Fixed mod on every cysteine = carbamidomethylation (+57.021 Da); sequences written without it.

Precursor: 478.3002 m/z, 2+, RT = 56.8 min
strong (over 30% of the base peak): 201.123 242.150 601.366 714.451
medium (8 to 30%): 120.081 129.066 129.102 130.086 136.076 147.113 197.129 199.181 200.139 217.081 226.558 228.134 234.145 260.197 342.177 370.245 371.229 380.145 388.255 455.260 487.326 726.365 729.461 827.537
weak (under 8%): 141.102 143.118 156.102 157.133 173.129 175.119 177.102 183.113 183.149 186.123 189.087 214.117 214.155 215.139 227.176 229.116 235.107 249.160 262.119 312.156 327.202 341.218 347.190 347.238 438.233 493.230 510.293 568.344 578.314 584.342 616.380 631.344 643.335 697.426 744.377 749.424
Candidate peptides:
1. GAILNVQLK, probability 99%
Calculated monoisotopic mass: 954.5862 Da
Precursor mass error: -0.4 ppm
Share of listed intensity explained: 44%
Bond coverage: 7 of 8
Protein: Periplasmic protein involved in polysaccharide export (Ferpe_0100, H9U9R9)
Protein positions: 784-792
Protein's organism: Fervidobacterium pennivorans
Precursor neutral mass: 954.586 Da
Order taken from the database: G1-A2
Assignments: b2+ 129.07, y1-H2O+ 129.10, y1-NH3+ 130.09, y1+ 147.11, a3+ 214.16, b3+ 242.15, y2+ 260.20, int(LNV) 327.20, int(ILN) 341.22, int(NVQ) 342.18, y3-H2O+ 370.25, y3-NH3+ 371.23, y3+ 388.26, int(LNVQ) 455.26, y4+ 487.33, b6+ 568.34, y5-NH3+ 584.34, y5+ 601.37, y6-NH3+ 697.43, y6+ 714.45, y7+ 827.54

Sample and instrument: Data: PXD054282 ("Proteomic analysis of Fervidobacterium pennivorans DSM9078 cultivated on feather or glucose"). Sample: Fervidobacterium pennivorans DSM 9078. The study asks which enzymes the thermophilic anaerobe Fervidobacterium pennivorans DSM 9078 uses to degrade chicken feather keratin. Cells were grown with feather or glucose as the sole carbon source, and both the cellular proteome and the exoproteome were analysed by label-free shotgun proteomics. The sample: strain: DSM 9078; genome: CP003260. The enzyme used for digestion was trypsin. Mass spectrometer: Orbitrap Exploris 480.